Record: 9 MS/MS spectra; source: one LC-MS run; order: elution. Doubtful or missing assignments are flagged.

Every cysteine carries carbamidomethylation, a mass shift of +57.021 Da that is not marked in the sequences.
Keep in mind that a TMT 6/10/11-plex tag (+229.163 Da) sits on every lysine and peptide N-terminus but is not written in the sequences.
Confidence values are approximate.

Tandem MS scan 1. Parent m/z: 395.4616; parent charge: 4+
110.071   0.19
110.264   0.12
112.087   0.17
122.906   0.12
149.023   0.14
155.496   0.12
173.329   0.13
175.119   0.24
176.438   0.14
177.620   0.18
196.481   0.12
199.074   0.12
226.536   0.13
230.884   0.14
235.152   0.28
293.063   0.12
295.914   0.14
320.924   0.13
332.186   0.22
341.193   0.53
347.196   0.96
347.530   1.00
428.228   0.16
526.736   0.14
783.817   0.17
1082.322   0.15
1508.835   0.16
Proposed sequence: no reliable match

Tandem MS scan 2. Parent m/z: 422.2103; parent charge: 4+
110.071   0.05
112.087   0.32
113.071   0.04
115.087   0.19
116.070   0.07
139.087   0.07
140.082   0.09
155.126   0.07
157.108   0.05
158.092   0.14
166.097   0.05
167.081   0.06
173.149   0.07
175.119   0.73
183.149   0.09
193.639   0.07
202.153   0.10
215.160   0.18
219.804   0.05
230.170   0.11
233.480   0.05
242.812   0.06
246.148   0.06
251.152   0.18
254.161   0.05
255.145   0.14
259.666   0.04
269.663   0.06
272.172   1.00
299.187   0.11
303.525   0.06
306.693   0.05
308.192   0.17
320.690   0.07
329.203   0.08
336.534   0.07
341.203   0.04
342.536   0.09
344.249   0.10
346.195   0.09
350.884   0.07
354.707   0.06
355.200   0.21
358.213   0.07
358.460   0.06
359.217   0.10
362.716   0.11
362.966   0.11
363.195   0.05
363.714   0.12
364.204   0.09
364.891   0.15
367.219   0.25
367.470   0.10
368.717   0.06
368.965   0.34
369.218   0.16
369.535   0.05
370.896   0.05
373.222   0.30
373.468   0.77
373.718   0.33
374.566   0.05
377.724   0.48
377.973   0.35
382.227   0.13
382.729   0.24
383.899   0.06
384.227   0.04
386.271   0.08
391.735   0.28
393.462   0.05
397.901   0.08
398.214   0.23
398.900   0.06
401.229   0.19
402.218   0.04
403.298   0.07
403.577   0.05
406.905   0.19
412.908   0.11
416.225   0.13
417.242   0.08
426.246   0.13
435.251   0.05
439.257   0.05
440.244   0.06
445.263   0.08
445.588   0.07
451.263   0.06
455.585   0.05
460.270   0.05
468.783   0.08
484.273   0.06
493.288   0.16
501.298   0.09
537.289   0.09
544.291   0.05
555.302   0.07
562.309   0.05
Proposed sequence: no confident match

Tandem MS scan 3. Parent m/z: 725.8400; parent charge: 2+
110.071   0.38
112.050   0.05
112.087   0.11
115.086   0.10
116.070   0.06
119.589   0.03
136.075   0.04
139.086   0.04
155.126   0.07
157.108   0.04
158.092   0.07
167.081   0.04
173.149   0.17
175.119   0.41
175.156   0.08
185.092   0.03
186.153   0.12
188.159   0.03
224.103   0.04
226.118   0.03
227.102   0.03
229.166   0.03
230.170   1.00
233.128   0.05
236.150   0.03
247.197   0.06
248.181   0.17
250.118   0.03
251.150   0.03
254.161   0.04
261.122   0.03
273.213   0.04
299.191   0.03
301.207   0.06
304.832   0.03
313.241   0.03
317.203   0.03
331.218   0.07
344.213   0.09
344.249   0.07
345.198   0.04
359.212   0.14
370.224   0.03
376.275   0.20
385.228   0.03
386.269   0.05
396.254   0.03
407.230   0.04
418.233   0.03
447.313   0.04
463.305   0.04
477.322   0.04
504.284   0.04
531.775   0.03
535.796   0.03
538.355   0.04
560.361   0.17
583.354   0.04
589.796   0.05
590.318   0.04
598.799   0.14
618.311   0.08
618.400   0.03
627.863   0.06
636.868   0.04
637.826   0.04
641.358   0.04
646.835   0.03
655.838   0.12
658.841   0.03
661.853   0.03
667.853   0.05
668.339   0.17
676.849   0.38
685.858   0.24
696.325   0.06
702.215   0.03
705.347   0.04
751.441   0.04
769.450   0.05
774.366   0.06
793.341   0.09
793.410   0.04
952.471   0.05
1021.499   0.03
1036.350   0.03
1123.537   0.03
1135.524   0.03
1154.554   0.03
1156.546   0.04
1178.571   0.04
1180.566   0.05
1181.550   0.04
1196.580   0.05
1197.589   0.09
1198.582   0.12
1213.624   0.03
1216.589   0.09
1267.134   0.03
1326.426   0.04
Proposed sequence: EMQSSFT(ph)RR
Est. probability: 0.55
Other contenders: EMQSS(ph)FTRR - 0.25
Fragment assignments (first sequence): {"imm. R-NH3": 112.087, "y1-H2O": 157.108, "y1-NH3": 158.092, "y1": 175.119, "cleaved tag": 230.170, "y2": 331.218, "b1": 359.212, "b8-H3PO4++": 589.796, "a3": 590.318, "b3": 618.311, "precursor-H3PO4++": 676.849, "b4": 705.347, "b5-H2O": 774.366, "b8-H3PO4": 1178.571}

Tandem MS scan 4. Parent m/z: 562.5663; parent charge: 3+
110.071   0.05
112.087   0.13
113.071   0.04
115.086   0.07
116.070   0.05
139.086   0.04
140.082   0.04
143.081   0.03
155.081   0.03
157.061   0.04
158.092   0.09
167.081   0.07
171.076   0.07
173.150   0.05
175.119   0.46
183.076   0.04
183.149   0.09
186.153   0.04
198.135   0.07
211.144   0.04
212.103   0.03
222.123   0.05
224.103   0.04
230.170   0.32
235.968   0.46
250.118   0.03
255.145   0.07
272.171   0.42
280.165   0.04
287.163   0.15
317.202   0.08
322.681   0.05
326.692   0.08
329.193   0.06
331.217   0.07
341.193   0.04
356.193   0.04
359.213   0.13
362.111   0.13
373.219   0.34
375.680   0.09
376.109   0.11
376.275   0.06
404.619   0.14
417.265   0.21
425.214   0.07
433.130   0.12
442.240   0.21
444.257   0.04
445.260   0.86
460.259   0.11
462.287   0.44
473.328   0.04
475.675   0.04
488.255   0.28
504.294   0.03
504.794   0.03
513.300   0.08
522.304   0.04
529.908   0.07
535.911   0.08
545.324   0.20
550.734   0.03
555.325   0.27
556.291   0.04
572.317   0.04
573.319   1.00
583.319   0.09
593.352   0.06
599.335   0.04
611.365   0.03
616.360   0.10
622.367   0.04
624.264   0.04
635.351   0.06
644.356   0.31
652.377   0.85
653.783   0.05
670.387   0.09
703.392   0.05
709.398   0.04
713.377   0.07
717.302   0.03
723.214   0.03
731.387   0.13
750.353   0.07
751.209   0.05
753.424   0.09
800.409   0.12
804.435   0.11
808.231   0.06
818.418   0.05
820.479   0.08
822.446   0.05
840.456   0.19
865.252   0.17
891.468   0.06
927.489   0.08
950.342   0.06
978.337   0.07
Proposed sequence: not identified

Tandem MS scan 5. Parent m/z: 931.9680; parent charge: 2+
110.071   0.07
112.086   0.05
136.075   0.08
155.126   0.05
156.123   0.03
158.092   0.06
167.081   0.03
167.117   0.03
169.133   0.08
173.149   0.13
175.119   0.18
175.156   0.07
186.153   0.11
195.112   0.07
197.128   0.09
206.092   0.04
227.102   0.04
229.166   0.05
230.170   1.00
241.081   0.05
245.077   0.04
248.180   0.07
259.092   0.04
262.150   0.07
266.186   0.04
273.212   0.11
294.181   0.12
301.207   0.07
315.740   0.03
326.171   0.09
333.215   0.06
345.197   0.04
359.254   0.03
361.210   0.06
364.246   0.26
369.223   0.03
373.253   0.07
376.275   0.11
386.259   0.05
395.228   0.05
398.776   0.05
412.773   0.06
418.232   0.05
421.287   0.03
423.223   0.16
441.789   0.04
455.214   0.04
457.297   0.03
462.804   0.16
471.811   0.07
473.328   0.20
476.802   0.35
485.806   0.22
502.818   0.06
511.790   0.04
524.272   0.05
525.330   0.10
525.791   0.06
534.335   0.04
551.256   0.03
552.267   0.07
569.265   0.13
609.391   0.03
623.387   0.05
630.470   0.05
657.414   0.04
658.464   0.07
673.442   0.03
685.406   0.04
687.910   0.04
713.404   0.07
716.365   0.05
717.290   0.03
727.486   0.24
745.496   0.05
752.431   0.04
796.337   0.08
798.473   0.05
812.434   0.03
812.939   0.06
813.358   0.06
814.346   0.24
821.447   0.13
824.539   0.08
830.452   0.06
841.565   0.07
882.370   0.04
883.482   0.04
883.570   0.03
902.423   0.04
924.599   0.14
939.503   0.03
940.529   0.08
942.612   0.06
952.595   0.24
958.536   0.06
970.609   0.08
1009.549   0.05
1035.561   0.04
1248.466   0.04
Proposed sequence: unknown

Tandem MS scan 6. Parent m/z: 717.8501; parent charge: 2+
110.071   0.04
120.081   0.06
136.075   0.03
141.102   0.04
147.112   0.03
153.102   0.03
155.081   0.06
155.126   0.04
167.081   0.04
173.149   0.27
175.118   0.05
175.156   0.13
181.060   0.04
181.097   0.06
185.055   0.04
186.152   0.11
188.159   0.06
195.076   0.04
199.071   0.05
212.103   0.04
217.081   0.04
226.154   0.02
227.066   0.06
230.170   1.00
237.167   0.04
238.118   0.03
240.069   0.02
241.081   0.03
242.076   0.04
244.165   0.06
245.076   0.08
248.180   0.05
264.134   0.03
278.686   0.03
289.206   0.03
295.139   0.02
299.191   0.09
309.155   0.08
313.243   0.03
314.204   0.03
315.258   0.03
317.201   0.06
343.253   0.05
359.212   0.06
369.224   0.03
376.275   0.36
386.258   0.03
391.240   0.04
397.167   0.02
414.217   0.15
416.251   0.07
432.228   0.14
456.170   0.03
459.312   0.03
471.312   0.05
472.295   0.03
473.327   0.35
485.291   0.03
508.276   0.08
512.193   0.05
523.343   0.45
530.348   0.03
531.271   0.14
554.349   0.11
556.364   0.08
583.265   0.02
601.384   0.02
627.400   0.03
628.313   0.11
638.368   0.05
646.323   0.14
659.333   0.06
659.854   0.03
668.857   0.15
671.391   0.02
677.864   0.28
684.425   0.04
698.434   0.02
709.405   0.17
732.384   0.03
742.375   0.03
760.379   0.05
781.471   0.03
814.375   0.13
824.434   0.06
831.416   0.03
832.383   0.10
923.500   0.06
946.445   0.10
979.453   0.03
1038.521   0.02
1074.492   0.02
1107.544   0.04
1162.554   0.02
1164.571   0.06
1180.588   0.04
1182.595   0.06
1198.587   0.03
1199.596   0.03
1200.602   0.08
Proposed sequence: none found

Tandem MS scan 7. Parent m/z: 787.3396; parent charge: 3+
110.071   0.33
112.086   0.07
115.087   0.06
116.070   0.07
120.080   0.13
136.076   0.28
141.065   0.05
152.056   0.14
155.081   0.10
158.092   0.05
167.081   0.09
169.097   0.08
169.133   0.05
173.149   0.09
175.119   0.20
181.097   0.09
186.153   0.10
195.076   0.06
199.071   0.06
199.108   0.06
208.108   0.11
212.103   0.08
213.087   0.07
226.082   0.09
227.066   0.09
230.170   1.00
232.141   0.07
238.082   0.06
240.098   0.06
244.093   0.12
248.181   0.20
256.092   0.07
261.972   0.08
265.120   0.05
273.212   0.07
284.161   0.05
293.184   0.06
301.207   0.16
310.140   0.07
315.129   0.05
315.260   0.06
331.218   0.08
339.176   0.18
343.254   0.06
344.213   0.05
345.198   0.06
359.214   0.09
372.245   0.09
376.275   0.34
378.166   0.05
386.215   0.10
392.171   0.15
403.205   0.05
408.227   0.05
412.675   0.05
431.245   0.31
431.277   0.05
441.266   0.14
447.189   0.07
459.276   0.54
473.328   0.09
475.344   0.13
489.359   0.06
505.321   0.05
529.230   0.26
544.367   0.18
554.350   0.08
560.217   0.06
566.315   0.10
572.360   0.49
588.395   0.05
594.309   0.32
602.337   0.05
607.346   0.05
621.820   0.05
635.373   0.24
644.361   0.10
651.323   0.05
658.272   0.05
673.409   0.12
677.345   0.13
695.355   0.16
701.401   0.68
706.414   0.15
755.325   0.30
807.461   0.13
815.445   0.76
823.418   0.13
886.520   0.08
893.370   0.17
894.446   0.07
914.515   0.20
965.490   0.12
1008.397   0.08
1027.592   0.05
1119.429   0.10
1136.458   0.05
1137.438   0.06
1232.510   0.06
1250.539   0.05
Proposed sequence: not identified

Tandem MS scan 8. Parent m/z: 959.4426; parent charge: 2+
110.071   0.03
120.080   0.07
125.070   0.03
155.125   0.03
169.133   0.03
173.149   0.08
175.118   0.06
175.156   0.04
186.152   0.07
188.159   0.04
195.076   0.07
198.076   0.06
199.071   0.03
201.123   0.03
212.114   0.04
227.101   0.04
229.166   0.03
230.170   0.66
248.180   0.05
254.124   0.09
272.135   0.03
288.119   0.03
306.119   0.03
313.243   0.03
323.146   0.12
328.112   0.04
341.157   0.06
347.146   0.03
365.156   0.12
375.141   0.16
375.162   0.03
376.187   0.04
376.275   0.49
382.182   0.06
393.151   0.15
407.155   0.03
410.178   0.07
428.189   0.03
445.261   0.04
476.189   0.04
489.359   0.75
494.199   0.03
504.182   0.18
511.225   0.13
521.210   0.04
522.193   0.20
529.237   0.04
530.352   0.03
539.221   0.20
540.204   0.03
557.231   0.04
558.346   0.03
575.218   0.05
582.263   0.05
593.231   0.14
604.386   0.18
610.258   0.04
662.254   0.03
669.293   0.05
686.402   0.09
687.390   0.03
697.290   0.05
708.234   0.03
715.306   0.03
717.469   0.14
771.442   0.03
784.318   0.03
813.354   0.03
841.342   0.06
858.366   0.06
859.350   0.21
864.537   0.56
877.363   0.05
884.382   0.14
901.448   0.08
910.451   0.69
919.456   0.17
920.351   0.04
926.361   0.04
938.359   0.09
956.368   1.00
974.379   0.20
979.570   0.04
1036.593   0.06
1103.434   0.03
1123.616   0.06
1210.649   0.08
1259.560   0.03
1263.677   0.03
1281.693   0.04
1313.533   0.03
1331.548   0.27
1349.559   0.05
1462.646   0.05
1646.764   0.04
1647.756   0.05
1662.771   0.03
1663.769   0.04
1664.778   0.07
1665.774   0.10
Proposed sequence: no confident match

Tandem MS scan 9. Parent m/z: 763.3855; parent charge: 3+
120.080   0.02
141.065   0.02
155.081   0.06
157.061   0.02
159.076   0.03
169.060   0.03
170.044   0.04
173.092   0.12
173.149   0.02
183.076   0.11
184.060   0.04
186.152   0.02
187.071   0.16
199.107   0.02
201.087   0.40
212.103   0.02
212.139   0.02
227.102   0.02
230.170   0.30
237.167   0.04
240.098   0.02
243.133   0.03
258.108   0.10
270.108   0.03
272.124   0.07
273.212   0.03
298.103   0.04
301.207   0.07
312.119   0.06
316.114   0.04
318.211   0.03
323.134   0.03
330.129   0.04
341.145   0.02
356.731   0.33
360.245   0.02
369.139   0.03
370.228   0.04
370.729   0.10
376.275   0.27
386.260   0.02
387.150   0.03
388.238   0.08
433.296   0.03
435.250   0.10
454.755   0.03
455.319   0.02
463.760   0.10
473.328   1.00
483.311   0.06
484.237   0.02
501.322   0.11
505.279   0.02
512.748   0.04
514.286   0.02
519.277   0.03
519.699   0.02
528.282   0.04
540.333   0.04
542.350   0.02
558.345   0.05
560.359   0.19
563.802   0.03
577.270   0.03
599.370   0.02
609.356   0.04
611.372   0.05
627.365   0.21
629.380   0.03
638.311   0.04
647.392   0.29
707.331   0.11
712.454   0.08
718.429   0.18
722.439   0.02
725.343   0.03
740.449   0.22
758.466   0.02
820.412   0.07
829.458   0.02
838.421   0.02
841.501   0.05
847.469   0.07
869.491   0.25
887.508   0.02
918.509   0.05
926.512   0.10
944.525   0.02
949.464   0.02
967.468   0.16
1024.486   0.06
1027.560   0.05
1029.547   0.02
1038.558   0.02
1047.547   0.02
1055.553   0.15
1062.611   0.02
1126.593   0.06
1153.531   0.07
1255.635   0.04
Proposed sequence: no reliable match

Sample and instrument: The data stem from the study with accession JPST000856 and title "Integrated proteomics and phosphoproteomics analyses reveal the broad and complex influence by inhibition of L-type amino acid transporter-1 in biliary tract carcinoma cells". Sample source (organism): Homo sapiens. Sample conditions: strain: HuCCT1; material: biliary tract cancer cells; extract: IMAC phosphopeptide enrichment. The peptides come from proteins digested with trypsin. Instrument | Q Exactive.